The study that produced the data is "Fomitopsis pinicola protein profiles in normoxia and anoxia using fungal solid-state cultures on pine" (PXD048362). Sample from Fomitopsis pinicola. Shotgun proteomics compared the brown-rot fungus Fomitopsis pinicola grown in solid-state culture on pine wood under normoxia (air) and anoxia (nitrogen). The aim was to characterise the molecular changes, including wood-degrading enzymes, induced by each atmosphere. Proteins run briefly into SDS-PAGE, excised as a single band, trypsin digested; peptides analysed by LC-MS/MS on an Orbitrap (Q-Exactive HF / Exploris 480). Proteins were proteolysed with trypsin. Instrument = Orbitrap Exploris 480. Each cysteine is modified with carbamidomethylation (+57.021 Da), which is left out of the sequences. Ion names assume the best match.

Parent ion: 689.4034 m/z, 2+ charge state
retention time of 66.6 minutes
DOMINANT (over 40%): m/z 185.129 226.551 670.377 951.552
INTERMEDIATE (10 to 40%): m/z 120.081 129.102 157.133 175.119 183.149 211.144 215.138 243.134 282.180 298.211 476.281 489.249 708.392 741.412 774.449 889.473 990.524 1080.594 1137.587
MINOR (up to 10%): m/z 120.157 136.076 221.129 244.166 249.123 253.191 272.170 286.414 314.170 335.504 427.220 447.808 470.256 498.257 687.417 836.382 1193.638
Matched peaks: 244.166: y2 +PK | 670.377: y6 | 741.412: y7 +A | 951.552: y9 +PI | 476.281: y9^2 | 1080.594: y10 +E | 185.129: b2 +IA | 298.211: b3 +I | 129.102: y1-H2O | 157.133: a2 | 282.180: int PIA | 314.170: int AIE | 427.220: int PSEL
Candidate: IAIEPIAPSELPK (0.99)
PTMs: none; Calculated monoisotopic mass: 1376.7915 Da; Precursor error: +0.5 ppm; Intensity explained: 43%; From protein: Calnexin (FOMPIDRAFT_1040529, S8FQB4); Order not shown by the fragments: I1-A2, P5-I6, P8-L11, P12-K13
Likely co-fragmented peptide: ELFTDSGAGTLIR (2+, m/z 690.36): 175.119: y1 | 243.134: b2 | 687.417: y7 | 774.449: y8 | 889.473: y9 | 990.524: y10 | 1137.587: y11